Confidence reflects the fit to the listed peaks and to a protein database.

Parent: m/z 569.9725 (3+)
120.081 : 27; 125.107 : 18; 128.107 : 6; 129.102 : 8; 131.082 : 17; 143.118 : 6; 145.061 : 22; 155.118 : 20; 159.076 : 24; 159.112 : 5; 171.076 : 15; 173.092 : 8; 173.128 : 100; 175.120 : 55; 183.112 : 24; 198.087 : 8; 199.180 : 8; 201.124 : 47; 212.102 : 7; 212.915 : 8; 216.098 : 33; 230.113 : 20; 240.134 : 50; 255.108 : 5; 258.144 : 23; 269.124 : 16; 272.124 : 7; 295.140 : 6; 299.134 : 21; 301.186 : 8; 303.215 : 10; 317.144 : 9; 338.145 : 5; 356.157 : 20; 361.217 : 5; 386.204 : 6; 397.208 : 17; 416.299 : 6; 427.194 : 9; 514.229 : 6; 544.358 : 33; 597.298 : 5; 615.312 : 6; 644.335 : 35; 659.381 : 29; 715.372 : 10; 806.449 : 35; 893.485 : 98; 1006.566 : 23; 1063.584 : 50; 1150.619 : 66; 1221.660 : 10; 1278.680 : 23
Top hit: LSGATGASGLSFDQLKR
Confidence: secure, 99%
Formula: C73H122N22O25; Matched intensity: 75%; Bond coverage: 14 of 16; Neutral mass: 1706.896 Da; Order not fixed by the main ion series: L1-S2, A4-T5
Explained peaks: imm(F) at 120.08, internal TG-28 at 131.08, internal SG at 145.06, internal TG at 159.08, internal AT at 173.09, a2 at 173.13, y1 at 175.12, b2-18 at 183.11, internal SGA-18 at 198.09, b2 at 201.12, internal GAT-18 at 212.10, internal SGA at 216.10, internal GAT at 230.11, b3-18 at 240.13, b3 at 258.14, y2 at 303.22, internal SGAT at 317.14, y3 at 416.30, y4 at 544.36, y5 at 659.38, y6 at 806.45, y7 at 893.49, y8 at 1006.57, y9 at 1063.58, y10 at 1150.62, y11 at 1221.66, y12 at 1278.68

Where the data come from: This sample is of Microbacterium sp. origin. Experimental condition: strain: HG3. Protein digestion was performed with trypsin. Measured on Q Exactive HF.